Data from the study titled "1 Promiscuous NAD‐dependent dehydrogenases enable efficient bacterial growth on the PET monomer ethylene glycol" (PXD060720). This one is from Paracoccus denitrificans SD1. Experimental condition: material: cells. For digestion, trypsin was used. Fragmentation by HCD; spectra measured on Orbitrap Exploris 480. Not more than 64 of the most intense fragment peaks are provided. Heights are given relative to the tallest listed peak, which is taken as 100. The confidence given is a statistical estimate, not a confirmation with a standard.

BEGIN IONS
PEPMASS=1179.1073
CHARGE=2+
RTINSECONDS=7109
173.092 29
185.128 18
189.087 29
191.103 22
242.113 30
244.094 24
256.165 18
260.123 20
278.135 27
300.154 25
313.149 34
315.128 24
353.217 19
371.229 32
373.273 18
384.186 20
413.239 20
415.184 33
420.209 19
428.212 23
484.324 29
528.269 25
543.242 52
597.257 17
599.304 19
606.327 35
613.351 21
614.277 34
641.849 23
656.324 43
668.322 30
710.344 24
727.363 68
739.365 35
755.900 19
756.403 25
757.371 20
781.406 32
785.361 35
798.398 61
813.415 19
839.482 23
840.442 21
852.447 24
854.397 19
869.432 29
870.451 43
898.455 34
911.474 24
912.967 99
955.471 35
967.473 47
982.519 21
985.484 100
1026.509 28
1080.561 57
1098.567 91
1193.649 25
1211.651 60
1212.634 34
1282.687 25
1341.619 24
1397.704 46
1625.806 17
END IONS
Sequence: LSIGIEDAADIIADLDQALAASTA (almost certain)
Molecular formula: C101H169N25O39; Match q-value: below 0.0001; Source protein: O-acetylhomoserine sulfhydrolase (Pden_1933, A1B3D2); Protein positions: 405-428; Measured neutral mass: 2356.200 Da; Stretches of unproven order: L1-G4, I5-E6, D7-A9, L15-L19, T23-A24
Marked peaks:
mz,ion
985.484,b10
1098.567,b11
1211.651,b12
1080.561,b11-18
967.473,b10-18
1397.704,b14
870.451,b9
415.184,int(GIED)
371.229,b4
781.406,b8-18
173.092,y2-18
278.135,y3
1193.649,b12-18
1282.687,b13
300.154,int(GIE)
315.128,int(DQA)
852.447,b9-18
428.212,int(LDQA)
191.103,y2
613.351,b6
260.123,y3-18
413.239,int(IGIE)
353.217,b4-18
420.209,y5
256.165,int(ALA)